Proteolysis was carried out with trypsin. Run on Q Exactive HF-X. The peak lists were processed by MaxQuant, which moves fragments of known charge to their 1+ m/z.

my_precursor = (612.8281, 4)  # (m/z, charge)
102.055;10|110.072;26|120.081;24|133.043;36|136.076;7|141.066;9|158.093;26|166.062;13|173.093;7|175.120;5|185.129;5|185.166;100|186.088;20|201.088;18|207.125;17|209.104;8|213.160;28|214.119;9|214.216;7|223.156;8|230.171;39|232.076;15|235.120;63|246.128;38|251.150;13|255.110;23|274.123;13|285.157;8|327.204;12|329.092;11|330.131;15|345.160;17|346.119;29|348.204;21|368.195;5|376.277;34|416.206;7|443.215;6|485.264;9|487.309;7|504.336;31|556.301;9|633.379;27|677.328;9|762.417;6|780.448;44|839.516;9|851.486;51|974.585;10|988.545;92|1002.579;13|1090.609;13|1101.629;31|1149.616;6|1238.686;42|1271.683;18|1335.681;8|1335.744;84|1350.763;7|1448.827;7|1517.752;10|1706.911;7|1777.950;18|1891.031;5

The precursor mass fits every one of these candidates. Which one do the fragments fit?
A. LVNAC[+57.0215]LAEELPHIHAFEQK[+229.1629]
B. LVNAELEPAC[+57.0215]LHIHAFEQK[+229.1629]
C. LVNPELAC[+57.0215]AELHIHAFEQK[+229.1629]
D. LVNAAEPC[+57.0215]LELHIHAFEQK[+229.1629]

A
Tally of matched b and y ions: 15 for A, 10 for B, 10 for C and 10 for D.

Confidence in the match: 0.99
Fragment annotation: 102.055 imm(E), 110.072 imm(H), 120.081 imm(F), 133.043 imm(C(cam)), 158.093 internal-NA-CO, 173.093 internal-AE-CO, 185.129 internal-LA, 185.166 a2, 186.088 internal-NA, 201.088 internal-AE, 207.125 internal-PH-CO, 209.104 internal-HA, 213.160 b2, 214.119 internal-VN, 223.156 internal-HI-CO, 230.171 tag ion, 232.076 internal-AC[+57.0215], 235.120 internal-PH, 246.128 internal-C[+57.0215]L-CO, 251.150 internal-HI, 274.123 internal-C[+57.0215]L, 285.157 internal-VNA, 327.204 b3, 330.131 internal-AEE, 345.160 internal-AC[+57.0215]L, 346.119 internal-NAC[+57.0215], 348.204 internal-LPH, 376.277 y1, 443.215 internal-LAEE, 485.264 internal-PHIH, 487.309 y2-NH3, 504.336 y2, 556.301 internal-PHIHA, 633.379 y3, 780.448 y4, 851.486 y5, 988.545 y6, 1101.629 y7, 1238.686 y8, 1335.744 y9, 1448.827 y10, 1706.911 y12, 1777.950 y13, 1891.031 y14